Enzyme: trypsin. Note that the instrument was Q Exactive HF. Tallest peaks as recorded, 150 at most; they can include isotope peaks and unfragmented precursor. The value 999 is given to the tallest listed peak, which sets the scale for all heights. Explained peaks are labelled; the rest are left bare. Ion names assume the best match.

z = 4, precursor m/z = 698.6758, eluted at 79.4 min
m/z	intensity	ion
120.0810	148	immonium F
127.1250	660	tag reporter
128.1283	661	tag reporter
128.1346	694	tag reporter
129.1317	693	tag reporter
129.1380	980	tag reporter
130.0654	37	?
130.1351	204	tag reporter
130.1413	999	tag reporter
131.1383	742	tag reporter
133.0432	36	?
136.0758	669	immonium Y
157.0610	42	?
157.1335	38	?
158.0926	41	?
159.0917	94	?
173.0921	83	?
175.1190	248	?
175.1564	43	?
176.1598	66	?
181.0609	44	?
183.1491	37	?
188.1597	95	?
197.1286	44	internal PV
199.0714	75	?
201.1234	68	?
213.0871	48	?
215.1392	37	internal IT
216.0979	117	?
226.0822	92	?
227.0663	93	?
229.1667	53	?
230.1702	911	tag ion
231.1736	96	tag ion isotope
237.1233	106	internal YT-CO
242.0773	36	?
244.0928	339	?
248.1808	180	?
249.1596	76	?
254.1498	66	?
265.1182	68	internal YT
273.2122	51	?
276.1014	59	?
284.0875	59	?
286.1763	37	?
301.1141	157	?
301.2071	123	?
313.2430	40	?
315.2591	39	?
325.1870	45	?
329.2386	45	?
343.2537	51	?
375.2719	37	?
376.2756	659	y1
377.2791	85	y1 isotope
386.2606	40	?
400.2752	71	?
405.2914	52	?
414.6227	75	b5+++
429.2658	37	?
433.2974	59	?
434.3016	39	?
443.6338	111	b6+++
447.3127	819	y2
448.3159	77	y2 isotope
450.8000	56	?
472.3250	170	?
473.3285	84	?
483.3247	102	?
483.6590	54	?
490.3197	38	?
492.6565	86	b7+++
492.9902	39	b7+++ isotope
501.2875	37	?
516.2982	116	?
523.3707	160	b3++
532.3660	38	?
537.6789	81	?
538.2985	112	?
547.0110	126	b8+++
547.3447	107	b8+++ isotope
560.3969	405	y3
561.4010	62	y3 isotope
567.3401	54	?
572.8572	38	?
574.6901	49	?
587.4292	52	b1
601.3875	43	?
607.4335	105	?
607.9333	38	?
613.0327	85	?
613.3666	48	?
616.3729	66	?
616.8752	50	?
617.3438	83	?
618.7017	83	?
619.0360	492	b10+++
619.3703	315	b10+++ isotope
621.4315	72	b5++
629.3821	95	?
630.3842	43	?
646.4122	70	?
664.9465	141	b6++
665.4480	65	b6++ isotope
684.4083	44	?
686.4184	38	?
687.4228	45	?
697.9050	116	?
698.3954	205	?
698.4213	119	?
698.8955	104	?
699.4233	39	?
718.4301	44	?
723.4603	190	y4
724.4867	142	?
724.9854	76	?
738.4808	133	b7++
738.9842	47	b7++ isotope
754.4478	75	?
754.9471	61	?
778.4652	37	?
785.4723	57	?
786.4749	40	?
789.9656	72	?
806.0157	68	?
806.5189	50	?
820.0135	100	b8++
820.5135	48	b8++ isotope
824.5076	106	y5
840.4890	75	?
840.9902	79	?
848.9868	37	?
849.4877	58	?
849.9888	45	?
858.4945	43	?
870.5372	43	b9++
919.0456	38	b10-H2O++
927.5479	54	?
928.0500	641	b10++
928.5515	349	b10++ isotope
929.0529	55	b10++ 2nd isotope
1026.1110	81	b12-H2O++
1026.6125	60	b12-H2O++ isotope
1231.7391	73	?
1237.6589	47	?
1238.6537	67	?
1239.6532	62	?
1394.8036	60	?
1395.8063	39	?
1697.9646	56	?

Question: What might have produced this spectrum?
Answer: [TMT6plex]-K[TMT6plex]TK[TMT6plex]PVSFYTDITYLAK[TMT6plex]
Estimated probability: 0.99
Other contenders: -

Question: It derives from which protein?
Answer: Alanine--glyoxylate aminotransferase (Agxt, O35423), residues 256 to 271.